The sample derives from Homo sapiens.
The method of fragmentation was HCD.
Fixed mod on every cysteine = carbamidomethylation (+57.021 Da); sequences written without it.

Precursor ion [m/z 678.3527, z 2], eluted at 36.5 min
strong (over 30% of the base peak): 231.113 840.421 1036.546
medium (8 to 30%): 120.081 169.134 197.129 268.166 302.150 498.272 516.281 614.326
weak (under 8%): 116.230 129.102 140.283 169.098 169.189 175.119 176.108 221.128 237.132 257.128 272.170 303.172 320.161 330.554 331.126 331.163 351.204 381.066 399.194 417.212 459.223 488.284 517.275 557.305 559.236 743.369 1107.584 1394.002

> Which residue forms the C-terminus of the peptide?
R = arginine.

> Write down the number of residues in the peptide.
Length: 13 residues.

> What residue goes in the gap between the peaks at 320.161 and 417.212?
Peak-to-peak difference 97.051; matches proline (P), residue mass 97.053.

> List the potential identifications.
FTAPVPEGPTSPR (99%)

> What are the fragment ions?
120.08 [imm(F)], 169.10 [AP internal], 169.13 [PV-CO internal], 175.12 [y1], 197.13 [PV internal], 221.13 [a2], 231.11 [b2-H2O], 268.17 [APV internal], 272.17 [y2], 302.15 [b3-H2O], 320.16 [b3], 417.21 [b4], 488.28 [a5], 498.27 [b5-H2O], 516.28 [b5], 557.31 [y5], 614.33 [y6], 743.37 [y7], 840.42 [y8], 1036.55 [y10], 1107.58 [y11]

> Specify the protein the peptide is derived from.
Rho GTPase-activating protein 22 (ARHGAP22, Q7Z5H3), residues 349 to 361.